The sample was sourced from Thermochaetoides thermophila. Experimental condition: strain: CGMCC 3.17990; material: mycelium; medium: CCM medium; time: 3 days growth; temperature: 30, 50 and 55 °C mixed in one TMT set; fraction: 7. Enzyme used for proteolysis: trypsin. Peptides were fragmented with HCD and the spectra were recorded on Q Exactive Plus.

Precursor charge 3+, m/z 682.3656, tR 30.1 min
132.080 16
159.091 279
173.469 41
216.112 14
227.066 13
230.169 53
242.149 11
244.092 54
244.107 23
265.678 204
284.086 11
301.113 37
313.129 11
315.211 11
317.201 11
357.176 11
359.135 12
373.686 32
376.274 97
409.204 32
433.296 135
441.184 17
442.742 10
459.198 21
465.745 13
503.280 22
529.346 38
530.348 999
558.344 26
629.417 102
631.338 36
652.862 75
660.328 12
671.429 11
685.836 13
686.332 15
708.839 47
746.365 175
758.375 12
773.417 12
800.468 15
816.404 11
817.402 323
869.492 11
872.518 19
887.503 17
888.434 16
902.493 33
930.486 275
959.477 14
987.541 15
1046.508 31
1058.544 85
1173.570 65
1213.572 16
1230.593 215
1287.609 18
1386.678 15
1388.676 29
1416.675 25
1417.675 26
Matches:
#1 (+229.16)-SWQDAIQDGWVPGK(+229.16) [99%]
Modifications: a TMT 6/10/11-plex tag on the N-terminus and a TMT 6/10/11-plex tag on K14 | Monoisotopic mass: 2044.0784 Da | Share of listed intensity explained: 85% | Backbone bonds with an ion: 13 of 13 | Order taken from the database: none
Fragment matches: 159.091 = W immonium, 216.112 = int(GW-CO), 230.169 = cleaved tag, 242.149 = int(IQ), 244.092 = int(QD), 244.107 = int(GW), 265.678 = y3(2+), 301.113 = int(QDG), 315.211 = y4(2+), 317.201 = b1, 357.176 = int(IQD), 359.135 = int(DGW), 376.274 = y1, 433.296 = y2, 503.280 = b2, 530.348 = y3, 629.417 = y4, 631.338 = b3, 746.365 = b4, 817.402 = b5, 872.518 = y6, 902.493 = a6, 930.486 = b6, 987.541 = y7, 1058.544 = b7, 1173.570 = b8, 1213.572 = b9-NH3, 1230.593 = b9, 1388.676 = a10, 1416.675 = b10, 1417.675 = b10 iso1